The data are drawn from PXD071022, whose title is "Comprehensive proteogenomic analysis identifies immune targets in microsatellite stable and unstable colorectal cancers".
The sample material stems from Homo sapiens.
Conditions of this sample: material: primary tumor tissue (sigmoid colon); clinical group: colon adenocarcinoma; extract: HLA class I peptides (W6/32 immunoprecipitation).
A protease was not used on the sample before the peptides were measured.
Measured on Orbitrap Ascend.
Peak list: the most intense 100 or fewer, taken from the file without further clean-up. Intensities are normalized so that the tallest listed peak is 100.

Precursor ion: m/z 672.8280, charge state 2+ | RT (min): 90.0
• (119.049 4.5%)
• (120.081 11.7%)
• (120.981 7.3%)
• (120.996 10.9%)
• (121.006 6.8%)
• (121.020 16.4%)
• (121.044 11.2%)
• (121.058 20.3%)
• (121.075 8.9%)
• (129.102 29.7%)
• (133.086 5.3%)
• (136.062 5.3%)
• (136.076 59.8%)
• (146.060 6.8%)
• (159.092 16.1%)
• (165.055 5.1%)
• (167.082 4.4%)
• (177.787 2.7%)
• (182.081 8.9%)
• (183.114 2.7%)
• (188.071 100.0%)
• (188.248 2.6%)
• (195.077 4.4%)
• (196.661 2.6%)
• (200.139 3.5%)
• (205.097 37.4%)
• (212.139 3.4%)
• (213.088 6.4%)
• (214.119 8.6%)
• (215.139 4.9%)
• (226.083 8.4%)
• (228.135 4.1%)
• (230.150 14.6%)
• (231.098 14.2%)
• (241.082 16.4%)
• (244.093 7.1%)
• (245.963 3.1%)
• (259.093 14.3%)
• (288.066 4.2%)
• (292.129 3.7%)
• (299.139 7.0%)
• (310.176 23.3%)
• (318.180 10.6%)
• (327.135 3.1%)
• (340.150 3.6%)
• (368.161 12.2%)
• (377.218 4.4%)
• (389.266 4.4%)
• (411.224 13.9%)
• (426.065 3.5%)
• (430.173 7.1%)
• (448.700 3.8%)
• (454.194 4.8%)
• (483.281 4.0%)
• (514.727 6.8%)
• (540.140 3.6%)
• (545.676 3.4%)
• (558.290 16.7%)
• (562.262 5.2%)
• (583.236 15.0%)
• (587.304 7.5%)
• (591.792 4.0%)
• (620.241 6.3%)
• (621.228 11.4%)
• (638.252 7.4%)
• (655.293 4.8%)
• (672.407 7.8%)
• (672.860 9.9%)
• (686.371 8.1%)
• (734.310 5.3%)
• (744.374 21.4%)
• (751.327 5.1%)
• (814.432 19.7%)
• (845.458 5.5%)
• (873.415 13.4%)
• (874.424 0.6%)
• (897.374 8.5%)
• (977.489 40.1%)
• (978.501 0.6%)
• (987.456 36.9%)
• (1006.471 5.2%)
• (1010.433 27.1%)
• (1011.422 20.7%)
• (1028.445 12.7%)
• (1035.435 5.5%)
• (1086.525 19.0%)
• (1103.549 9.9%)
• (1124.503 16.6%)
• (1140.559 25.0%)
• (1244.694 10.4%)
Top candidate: KELTDVQYYW (99%)
Mods: none
Molecular formula: C64H89N13O19
Calculated mass: 1343.6398 Da
Precursor mass error: +1.2 ppm
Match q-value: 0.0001
Source protein: E3 ubiquitin-protein ligase TRIM22 (TRIM22, Q8IYM9)
Residues: 291-300
Organism: Homo sapiens
Order taken from the database: K1-D5
Peak labels: Y immonium 136.076, W immonium 159.092, y1 205.097, a2 230.150, y2 368.161, b5 587.304, b6 686.371, b7 814.432, b8 977.489, b8 13C 978.501, b9 1140.559
Further peaks fit a co-eluting peptide: EEVNEWFTKY, charge 2, m/z 672.81; its peaks: y1 182.081, b2 259.093, y2 310.176, y3 411.224, y4 558.290, y5 744.374, y6 873.415, y7 987.456, y8 1086.525